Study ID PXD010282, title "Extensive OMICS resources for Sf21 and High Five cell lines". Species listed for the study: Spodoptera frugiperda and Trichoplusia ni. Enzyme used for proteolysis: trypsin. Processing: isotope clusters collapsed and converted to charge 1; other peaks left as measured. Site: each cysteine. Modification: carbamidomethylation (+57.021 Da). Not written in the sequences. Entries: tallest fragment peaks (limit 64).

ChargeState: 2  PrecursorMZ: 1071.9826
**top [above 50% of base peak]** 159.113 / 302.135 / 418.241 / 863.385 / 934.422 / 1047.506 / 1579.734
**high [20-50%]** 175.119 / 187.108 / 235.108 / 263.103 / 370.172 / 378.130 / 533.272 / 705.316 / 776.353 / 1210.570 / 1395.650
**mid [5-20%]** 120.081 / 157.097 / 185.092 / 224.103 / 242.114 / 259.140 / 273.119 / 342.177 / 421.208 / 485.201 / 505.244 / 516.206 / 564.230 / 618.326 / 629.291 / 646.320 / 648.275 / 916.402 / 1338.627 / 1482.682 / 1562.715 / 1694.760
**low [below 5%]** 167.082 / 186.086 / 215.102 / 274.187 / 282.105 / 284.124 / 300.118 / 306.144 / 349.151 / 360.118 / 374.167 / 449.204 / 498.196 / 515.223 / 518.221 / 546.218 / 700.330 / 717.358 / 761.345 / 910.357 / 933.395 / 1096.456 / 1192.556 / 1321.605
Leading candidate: SVDFDPSGQYIASAGDDGSVR [0.99]
Mods: none
Theoretical neutral mass: 2141.9502 Da
Precursor error: +0.2 ppm
Protein: Ribosome biogenesis protein BOP1 homolog (LOC118267906, A0A9R0ETG4)
Taxon: Spodoptera frugiperda
Neutral mass: 2141.951 Da
Marked peaks: 175.119 y1; 274.187 y2; 418.241 y4; 533.272 y5; 705.316 y7; 776.353 y8; 863.385 y9; 934.422 y10; 1047.506 y11; 1210.570 y12; 1338.627 y13; 1395.650 y14; 1482.682 y15; 1579.734 y16; 1694.760 y17; 187.108 b2; 302.135 b3; 449.204 b4; 564.230 b5; 933.395 b9; 1096.456 b10; 1321.605 y13-NH3; 1562.715 y16-NH3; 284.124 b3-H2O; 546.218 b5-H2O; 159.113 a2; 421.208 a4; 157.097 PS-CO internal; 167.082 PS-H2O internal; 185.092 PS internal; 186.086 GQ internal; 215.102 VD internal; 224.103 PSG-H2O internal; 235.108 DF-CO internal; 242.114 PSG internal; 263.103 DF internal; 273.119 SGQ internal; 282.105 DPS-H2O internal; 300.118 DPS internal; 349.151 GQY internal; 370.172 PSGQ internal; 378.130 DFD internal; 646.320 PSGQYI internal; 120.081 imm. F